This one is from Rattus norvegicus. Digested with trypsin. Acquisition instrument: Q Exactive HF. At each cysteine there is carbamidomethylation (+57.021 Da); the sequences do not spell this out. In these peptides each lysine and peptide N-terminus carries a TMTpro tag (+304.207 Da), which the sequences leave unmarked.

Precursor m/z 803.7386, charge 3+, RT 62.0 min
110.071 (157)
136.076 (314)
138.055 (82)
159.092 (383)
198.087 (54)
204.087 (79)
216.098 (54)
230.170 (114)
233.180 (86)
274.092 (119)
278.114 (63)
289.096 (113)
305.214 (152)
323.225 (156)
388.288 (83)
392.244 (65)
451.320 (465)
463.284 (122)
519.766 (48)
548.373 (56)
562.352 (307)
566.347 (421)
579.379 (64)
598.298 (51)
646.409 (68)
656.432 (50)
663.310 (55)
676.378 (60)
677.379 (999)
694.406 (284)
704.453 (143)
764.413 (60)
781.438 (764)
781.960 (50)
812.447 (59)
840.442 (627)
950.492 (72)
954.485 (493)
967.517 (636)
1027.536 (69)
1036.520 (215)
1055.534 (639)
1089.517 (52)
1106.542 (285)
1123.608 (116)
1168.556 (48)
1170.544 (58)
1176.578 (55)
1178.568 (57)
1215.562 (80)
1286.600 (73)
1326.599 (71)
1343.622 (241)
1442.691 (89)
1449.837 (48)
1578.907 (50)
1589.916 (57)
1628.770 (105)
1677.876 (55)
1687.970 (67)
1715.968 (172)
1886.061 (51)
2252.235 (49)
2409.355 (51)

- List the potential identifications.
    SAVDYNTCAGVWSQDK (0.99)

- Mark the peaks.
  y1 at 451.320 | y2 at 566.347 | y3 at 694.406 | y4 at 781.438 | y5 at 967.517 | y7 at 1123.608 | b1 at 392.244 | b2 at 463.284 | b3 at 562.352 | b4 at 677.379 | b5 at 840.442 | b6 at 954.485 | b7 at 1055.534 | b8 at 1215.562 | b9 at 1286.600 | b10 at 1343.622 | b11 at 1442.691 | b12 at 1628.770 | y4-NH3 at 764.413 | y5-NH3 at 950.492 | b10-NH3 at 1326.599 | a5 at 812.447 | a7 at 1027.536 | internal NT-H2O at 198.087 | internal NT at 216.098 | internal YN at 278.114 | internal CAG at 289.096 | immonium Y at 136.076 | immonium W at 159.092 | whole tag at 305.214

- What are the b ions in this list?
  b1, b2, b3, b4, b5, b6, b7, b8, b9, b10, b11 and b12.

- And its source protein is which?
  YTH domain-containing family protein (Ythdf2, Q1JU70), residues 475 to 490.

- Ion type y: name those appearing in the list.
  y1, y2, y3, y4, y5 and y7.